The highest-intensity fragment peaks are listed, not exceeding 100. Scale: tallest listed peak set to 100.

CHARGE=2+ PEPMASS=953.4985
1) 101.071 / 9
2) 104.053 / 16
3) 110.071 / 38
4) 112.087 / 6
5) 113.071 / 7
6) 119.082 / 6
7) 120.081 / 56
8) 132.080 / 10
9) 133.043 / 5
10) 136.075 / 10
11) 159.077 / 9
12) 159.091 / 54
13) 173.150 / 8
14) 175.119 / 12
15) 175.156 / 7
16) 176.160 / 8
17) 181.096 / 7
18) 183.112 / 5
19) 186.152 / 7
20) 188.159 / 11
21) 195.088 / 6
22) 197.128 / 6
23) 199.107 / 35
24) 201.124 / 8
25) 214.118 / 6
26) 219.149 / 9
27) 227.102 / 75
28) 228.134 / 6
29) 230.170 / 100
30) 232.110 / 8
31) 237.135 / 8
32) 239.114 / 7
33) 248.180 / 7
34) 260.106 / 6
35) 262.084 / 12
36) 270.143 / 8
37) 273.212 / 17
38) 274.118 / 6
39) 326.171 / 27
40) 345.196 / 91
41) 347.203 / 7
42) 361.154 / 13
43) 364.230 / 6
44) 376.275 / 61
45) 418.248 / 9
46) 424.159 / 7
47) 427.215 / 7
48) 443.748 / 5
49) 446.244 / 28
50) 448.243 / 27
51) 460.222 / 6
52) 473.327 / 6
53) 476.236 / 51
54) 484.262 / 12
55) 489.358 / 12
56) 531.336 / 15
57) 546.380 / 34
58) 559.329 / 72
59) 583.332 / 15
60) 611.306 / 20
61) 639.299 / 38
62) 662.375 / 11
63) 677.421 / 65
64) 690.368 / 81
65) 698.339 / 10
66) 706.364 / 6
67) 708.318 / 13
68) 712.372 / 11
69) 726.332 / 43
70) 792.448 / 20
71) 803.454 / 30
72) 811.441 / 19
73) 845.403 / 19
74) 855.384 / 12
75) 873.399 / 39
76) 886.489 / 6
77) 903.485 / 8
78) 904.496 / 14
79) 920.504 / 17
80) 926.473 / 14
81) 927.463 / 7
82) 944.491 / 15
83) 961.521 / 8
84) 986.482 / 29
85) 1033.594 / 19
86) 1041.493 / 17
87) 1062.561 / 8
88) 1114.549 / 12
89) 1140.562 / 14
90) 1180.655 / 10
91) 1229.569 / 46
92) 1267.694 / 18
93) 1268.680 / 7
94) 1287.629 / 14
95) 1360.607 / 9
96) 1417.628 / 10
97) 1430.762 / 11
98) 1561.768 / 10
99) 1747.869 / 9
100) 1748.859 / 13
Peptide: (+229.16)-DMYSFLQDMGLK(+229.16) [99%]
PTMs: a TMT 6/10/11-plex tag on the N-terminus and a TMT 6/10/11-plex tag on K12
Formula: C80[13C]8H138N16[15N]2O24S2
Theoretical neutral mass: 1904.9782 Da
Precursor error: +2.2 ppm
Share of listed intensity explained: 50%
From protein: Alpha-2-macroglobulin (A2M, Q7SIH1)
Residues: 667-678
Protein's organism: Bos taurus
Order not fixed by the main ion series: none
Assigned peaks:
101.071  imm(Q)
104.053  imm(M)
120.081  imm(F)
136.075  imm(Y)
230.170  whole tag
345.196  b1
376.275  y1
448.243  a2
476.236  b2
489.358  y2
546.380  y3
611.306  a3
639.299  b3
677.421  y4
698.339  a4
708.318  b4-H2O
726.332  b4
792.448  y5
845.403  a5
855.384  b5-H2O
873.399  b5
903.485  y6-NH3
920.504  y6
944.491  p-H2O++
986.482  b6
1033.594  y7
1114.549  b7
1180.655  y8
1229.569  b8
1267.694  y9
1360.607  b9
1417.628  b10
1430.762  y10

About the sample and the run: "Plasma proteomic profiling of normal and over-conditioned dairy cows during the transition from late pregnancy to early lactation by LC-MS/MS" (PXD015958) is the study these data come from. Derived from Bos taurus. Protease for the digest: trypsin. The mass spectrometer was Q Exactive Plus.